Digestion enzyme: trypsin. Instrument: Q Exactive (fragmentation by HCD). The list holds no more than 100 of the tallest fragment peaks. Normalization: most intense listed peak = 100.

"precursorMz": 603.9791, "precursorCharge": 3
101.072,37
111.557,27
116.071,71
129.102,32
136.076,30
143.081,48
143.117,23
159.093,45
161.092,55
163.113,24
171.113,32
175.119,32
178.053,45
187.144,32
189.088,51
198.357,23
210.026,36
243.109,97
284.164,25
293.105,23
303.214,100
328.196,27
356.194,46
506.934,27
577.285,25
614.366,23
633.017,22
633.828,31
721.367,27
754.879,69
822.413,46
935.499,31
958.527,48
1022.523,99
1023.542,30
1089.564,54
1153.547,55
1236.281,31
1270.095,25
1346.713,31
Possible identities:
1. STIGGQIMSLTGM[Oxidation]VDKR (confidence 0.99)
Molecular formula: C74H132N22O26S2
Monoisotopic mass: 1808.9125 Da
Share of listed intensity explained: 60%
Backbone bonds with an ion: 10 of 16
Order not fixed by the main ion series: S1-T2, G4-Q6, G12-D15
Peak assignments: 101.072 -> Imm-Q; 143.117 -> internal IG-CO; 161.092 -> a2; 171.113 -> internal IG; 175.119 -> y1; 189.088 -> b2; 243.109 -> internal GGQ; 284.164 -> b3-H2O; 303.214 -> y2; 356.194 -> internal IGGQ; 577.285 -> y10^2; 633.828 -> y11^2; 721.367 -> y6; 754.879 -> y14^2; 822.413 -> y7; 935.499 -> y8; 958.527 -> y9-CH4SO; 1022.523 -> y9; 1089.564 -> b11; 1153.547 -> y10